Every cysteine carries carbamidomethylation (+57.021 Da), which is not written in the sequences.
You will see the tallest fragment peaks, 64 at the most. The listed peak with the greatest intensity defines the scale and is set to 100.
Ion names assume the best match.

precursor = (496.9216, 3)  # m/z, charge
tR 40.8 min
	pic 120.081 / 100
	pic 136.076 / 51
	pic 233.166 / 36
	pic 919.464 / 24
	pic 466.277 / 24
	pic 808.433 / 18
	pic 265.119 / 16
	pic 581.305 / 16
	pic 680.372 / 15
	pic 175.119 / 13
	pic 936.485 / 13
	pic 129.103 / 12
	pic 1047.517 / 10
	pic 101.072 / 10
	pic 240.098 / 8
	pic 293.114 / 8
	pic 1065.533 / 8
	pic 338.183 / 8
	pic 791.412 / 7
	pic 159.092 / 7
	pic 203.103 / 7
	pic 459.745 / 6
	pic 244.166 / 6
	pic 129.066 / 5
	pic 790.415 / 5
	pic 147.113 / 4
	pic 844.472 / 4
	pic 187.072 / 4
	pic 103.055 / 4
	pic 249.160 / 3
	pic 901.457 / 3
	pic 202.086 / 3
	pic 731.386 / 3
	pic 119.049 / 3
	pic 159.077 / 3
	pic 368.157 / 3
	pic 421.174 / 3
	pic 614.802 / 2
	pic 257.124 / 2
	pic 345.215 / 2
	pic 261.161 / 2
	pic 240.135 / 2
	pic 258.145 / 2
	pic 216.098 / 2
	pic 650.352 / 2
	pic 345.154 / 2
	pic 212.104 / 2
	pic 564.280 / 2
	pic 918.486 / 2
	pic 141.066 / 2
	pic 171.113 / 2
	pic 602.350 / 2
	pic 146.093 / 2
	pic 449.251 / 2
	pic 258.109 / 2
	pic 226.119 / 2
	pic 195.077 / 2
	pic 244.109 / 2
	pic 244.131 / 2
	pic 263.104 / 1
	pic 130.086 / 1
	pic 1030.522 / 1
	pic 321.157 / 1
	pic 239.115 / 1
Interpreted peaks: y1 = 175.119, y2 = 338.183, y3 = 466.277, y4 = 581.305, y5 = 680.372, y6 = 808.433, y7 = 936.485, y8 = 1065.533, y9++ = 614.802, b2 = 261.161, y2-NH3 = 321.157, y3-NH3 = 449.251, y4-NH3 = 564.280, y6-H2O = 790.415, y6-NH3 = 791.412, y7-H2O = 918.486, y7-NH3 = 919.464, y7-H2O++ = 459.745, y8-H2O = 1047.517, a2 = 233.166, internal EQ-H2O = 240.098, internal DK = 244.131, internal QQ = 257.124, internal EQ = 258.109, internal YE-CO = 265.119, internal YE = 293.114, internal YEQ = 421.174, imm Q = 101.072, imm F = 120.081, imm Y = 136.076
Proposed sequence: FIYEQQVDKYR
Probability: 0.99
Cleavages seen: 9 of 10 | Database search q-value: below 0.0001 | Order not shown by the fragments: F1-I2

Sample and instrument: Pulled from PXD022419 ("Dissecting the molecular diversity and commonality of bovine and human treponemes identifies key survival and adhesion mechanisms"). Recorded for this sample: material: cell pellet. The proteins were cleaved with trypsin. The spectra were recorded on Q Exactive.